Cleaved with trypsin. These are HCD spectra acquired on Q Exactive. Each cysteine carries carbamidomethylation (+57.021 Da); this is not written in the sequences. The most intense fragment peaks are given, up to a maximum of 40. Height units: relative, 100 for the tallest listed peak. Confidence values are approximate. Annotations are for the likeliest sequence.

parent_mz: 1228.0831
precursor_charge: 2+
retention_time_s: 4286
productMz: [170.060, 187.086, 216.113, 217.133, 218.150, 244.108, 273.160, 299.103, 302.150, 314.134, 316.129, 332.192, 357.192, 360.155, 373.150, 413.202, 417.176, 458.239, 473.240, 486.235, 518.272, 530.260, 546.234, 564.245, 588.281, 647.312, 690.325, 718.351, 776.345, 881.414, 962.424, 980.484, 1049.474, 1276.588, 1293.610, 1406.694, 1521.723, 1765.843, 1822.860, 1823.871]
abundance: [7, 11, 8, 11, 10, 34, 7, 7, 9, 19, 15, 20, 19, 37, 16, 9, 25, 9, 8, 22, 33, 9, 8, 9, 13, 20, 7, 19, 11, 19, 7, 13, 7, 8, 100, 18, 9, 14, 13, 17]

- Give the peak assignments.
  218.15: y2 +AK | 332.19: y3 +N | 518.27: y4 +W | 647.31: y5 +E | 718.35: y6 +A | 881.41: y7 +Y | 980.48: y8 +V | 1293.61: y11 +PTD | 1406.69: y12 +I | 1521.72: y13 +D | 1765.84: y15 +PF | 1822.86: y16 +G | 357.19: b3 +LGW | 486.24: b4 +E | 690.33: b6 +FG | 1049.47: b9 +PFD | 1276.59: y11-NH3 | 458.24: a4 | 216.11: internal-GW-CO | 244.11: internal-GW | 302.15: internal-FGP | 314.13: internal-PTD | 316.13: internal-WE | 360.16: internal-PFD | 373.15: internal-GWE | 413.20: internal-PTDV | 417.18: internal-GPFD | 473.24: internal-PFDI | 1823.87: y16+i

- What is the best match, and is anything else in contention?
  LGWEFGPFDIPTDVYAEWNAK 99%

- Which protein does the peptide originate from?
  Transketolase (tktA, B6EMW0), residues 277 to 297.

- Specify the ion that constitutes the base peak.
  The ion at m/z 1293.610 is y11, corresponding to the last 11 residues (PTDVYAEWNAK), charge 1+.